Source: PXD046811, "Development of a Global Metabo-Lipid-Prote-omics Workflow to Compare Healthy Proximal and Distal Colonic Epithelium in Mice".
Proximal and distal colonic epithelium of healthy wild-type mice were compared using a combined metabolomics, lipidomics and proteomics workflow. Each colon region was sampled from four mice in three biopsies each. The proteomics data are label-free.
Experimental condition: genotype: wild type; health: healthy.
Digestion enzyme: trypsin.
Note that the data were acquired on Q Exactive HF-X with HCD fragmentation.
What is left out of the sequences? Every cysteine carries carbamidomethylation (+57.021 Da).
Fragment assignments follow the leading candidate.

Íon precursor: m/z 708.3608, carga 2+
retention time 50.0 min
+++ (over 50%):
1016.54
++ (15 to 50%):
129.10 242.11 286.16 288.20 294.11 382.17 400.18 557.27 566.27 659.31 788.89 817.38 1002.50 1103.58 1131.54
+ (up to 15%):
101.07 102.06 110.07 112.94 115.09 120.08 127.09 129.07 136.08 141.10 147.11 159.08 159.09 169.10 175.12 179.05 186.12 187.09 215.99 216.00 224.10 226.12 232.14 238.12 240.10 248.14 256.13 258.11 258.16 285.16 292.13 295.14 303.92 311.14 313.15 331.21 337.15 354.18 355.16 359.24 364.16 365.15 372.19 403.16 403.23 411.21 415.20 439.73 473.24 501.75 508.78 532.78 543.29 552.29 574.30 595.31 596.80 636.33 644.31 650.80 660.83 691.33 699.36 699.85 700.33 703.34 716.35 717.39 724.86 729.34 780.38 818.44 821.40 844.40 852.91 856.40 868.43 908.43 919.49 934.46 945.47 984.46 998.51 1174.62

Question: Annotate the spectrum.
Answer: 175.12 [y1], 224.10 [b3-18], 226.12 [internal GPA], 238.12 [internal PAS-18], 242.11 [b3], 256.13 [internal PAS], 285.16 [a4], 288.20 [y2], 295.14 [b4-18], 313.15 [b4], 372.19 [a5], 382.17 [b5-18], 400.18 [b5], 403.23 [y3], 508.78 [y10^2], 543.29 [y11-18^2], 552.29 [y11^2], 636.33 [y13^2], 699.36 [prec-18^2], 699.85 [prec-17^2], 717.39 [y7], 818.44 [y8], 919.49 [y9], 1016.54 [y10], 1103.58 [y11], 1174.62 [y12]

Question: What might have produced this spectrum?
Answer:
- SGPASPTTGSAVDIR (99%)

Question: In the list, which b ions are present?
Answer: b3, b4 and b5.

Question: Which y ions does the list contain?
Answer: y1, y2, y3, y7, y8, y9, y10, y11, y12 and y13.

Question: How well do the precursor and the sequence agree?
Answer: Calculated m/z 708.3599 implies an error of +1.3 ppm.

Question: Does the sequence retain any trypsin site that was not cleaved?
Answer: No missed sites.